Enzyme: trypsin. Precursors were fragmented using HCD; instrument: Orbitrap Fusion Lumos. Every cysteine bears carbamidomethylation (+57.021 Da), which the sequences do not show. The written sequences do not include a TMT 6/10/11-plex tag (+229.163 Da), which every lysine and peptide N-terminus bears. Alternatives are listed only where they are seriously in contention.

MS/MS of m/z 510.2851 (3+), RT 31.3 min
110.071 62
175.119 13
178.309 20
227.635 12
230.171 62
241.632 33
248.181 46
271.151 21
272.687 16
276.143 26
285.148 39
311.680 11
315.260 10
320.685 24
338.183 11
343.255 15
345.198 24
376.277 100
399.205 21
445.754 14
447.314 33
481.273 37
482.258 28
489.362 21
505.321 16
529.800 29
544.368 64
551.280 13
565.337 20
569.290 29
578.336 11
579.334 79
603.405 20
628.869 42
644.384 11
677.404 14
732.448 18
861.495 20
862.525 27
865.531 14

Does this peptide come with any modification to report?
Yes; deamidation on N1.

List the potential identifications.
1) N(+0.98)HSVEENLK | very high

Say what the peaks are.
110.071 [imm(H)]; 230.171 [cleaved tag]; 241.632 [b2 2+]; 276.143 [b3-H2O 2+]; 285.148 [b3 2+]; 345.198 [b1]; 376.277 [y1]; 399.205 [b5 2+]; 482.258 [b2]; 489.362 [y2]; 551.280 [b3-H2O]; 569.290 [b3]; 603.405 [y3]; 732.448 [y4]; 861.495 [y5]

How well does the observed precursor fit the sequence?
A theoretical m/z of 510.2839 puts the error at +2.4 ppm.

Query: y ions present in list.
y1, y2, y3, y4 and y5.

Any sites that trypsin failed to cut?
None present.